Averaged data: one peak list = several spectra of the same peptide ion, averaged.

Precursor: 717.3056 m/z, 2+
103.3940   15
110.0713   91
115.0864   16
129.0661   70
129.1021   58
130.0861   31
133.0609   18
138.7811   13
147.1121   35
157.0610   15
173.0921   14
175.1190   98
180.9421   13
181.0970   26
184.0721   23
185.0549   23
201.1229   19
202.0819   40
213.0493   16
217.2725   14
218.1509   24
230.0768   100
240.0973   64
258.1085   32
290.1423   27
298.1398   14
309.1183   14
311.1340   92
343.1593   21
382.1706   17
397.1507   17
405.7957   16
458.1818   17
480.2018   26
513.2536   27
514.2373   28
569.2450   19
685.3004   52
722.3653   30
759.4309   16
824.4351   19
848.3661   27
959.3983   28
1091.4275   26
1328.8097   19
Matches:
- NDLDQYGNHSN[Deamidated]R 85%
- NDLDQYGN[Deamidated]HSNR 15%
The fragments leave the site open.
Modified residues: deamidation on N11
Molecular formula: C57H84N20O24
Theoretical neutral mass: 1432.5967 Da
Matched intensity: 42%
Backbone bonds with an ion: 8 of 11
Protein's organism: Escherichia coli
What each peak is for the first candidate:
103.3940   15 [?]
110.0713   91 [imm(H)]
115.0864   16 [?]
129.0661   70 [?]
129.1021   58 [?]
130.0861   31 [?]
133.0609   18 [?]
138.7811   13 [?]
147.1121   35 [?]
157.0610   15 [?]
173.0921   14 [?]
175.1190   98 [y1]
180.9421   13 [?]
181.0970   26 [?]
184.0721   23 [?]
185.0549   23 [?]
201.1229   19 [?]
202.0819   40 [a2]
213.0493   16 [b2-NH3]
217.2725   14 [?]
218.1509   24 [?]
230.0768   100 [b2]
240.0973   64 [?]
258.1085   32 [?]
290.1423   27 [y2]
298.1398   14 [?]
309.1183   14 [?]
311.1340   92 [?]
343.1593   21 [b3]
382.1706   17 [?]
397.1507   17 [?]
405.7957   16 [?]
458.1818   17 [b4]
480.2018   26 [y8-NH3++]
513.2536   27 [?]
514.2373   28 [y4]
569.2450   19 [?]
685.3004   52 [y6]
722.3653   30 [?]
759.4309   16 [?]
824.4351   19 [?]
848.3661   27 [y7]
959.3983   28 [y8-NH3]
1091.4275   26 [y9]
1328.8097   19 [?]

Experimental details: This one is from Escherichia coli. Fragmentation = HCD.